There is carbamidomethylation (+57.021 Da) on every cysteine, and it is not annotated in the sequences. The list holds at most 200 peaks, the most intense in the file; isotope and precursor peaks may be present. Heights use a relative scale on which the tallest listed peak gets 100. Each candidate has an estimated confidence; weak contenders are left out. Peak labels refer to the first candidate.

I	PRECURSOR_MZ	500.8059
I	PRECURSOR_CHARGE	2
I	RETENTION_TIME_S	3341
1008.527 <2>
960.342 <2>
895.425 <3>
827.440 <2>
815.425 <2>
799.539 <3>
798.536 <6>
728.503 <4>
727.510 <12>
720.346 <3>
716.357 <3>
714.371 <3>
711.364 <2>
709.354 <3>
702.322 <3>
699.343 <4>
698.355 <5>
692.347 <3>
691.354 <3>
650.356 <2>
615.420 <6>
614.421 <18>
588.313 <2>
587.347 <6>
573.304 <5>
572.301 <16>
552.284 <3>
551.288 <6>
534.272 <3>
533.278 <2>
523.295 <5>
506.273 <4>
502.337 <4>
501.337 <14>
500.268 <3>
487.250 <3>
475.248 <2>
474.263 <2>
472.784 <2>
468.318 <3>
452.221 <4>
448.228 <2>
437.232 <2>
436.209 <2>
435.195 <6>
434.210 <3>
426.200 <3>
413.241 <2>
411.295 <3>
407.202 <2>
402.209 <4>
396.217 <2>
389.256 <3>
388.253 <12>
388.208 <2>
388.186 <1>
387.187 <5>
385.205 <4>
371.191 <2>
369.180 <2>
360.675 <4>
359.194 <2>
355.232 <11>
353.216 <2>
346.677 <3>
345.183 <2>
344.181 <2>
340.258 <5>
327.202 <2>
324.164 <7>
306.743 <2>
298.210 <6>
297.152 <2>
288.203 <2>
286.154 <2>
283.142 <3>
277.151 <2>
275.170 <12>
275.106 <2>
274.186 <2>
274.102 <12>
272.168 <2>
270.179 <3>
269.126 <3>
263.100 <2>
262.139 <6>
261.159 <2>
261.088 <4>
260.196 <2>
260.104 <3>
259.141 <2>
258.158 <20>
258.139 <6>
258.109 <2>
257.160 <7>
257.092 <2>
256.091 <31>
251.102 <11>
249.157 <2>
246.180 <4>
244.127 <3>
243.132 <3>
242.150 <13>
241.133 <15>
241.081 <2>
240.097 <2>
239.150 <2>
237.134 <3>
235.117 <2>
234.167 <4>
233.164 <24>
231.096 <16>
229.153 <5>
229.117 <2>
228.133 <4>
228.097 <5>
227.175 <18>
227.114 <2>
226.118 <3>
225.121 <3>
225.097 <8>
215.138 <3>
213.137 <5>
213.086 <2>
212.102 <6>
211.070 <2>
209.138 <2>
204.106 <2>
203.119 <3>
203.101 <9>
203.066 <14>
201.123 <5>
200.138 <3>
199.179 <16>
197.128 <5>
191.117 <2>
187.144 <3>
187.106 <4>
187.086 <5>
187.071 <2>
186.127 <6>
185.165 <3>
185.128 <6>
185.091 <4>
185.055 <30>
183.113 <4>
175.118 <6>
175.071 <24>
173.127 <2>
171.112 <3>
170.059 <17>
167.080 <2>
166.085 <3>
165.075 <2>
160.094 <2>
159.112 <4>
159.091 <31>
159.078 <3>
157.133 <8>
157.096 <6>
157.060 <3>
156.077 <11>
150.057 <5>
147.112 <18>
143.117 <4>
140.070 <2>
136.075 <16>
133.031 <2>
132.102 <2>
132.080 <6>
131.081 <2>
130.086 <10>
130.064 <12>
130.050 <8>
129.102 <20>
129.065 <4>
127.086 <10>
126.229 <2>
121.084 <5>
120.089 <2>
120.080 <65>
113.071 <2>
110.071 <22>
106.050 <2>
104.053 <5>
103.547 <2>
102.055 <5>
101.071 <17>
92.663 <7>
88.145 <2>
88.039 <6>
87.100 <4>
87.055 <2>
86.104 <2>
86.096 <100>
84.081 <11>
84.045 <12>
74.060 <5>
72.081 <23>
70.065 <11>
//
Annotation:
147.112 y1 +K
275.170 y2 +Q
388.253 y3 +L
614.421 y5 +LL
727.510 y6 +L
798.536 y7 +A
203.066 b2 +DS
274.102 b3 +A
387.187 b4 +L
129.102 y1-H2O
130.086 y1-NH3
257.160 y2-H2O
185.055 b2-H2O
256.091 b3-H2O
369.180 b4-H2O
88.039 a1
175.071 a2
359.194 a4
298.210 internal ALL
340.258 internal LLL
355.232 internal LLQ
411.295 internal ALLL
468.318 internal LLLQ
84.045 imm(Q-NH3)
84.081 imm(K-NH3)
86.096 imm(L/I)
101.071 imm(Q)
87.100 imm(L/I)+i
257.092 b3-H2O+i
275.106 b3+i
389.256 y3+i
615.420 y5+i
799.539 y7+i
Proposed sequence: DSALLLLQK [near certain, 99%]
Mods: none; Elemental formula: C45H81N11O14; Calculated mass: 999.5964 Da; Matched intensity: 33%; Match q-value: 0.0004; Source protein: BPI fold-containing family B member 2 (BPIFB2, Q8N4F0); Taxon: Homo sapiens; Peptide ends: one end was not made by the enzyme; Order not shown by the fragments: D1-S2

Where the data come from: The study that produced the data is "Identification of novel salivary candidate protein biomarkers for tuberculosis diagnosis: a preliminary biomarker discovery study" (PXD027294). The sample was obtained from Homo sapiens. Conditions of this sample: material: saliva. Proteins were proteolysed with trypsin. Run on Q Exactive, fragmented with HCD.